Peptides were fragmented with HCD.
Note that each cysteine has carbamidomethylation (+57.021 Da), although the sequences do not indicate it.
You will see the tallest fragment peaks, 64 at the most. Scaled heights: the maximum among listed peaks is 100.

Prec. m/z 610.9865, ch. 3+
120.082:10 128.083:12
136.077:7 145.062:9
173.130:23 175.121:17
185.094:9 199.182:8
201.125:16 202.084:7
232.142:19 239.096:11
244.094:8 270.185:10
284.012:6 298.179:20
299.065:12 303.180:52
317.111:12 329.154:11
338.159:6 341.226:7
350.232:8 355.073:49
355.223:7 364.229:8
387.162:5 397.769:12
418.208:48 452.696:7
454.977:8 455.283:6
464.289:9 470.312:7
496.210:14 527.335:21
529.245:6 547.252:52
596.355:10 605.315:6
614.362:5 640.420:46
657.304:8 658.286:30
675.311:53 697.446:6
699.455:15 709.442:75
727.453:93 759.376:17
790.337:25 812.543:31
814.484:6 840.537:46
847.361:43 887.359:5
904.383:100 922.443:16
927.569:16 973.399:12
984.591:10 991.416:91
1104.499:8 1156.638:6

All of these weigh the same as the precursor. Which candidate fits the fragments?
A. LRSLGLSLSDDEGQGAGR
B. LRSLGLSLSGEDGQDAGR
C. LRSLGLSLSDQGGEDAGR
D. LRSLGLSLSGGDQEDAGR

Best fit: D

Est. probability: 99%
Explained peaks:
  145.062 int SG
  173.130 int SL-CO
  175.121 y1
  201.125 int SL
  202.084 int SGG
  232.142 y2
  244.094 int DQ
  303.180 y3
  317.111 int SGGD
  329.154 y6-H2O++
  338.159 y6++
  355.223 b7-H2O++
  364.229 b7++
  387.162 y7-NH3++
  418.208 y4
  452.696 y9++
  455.283 b9-H2O++
  464.289 b9++
  470.312 b4
  496.210 y10++
  527.335 b5
  529.245 y5-H2O
  547.252 y5
  605.315 prec-NH3+++
  640.420 b6
  657.304 y6-H2O
  658.286 y6-NH3
  675.311 y6
  699.455 a7
  709.442 b7-H2O
  727.453 b7
  790.337 y7
  812.543 a8
  840.537 b8
  847.361 y8
  887.359 y9-NH3
  904.383 y9
  927.569 b9
  973.399 y10-H2O
  984.591 b10
  991.416 y10
  1104.499 y11
  1156.638 b12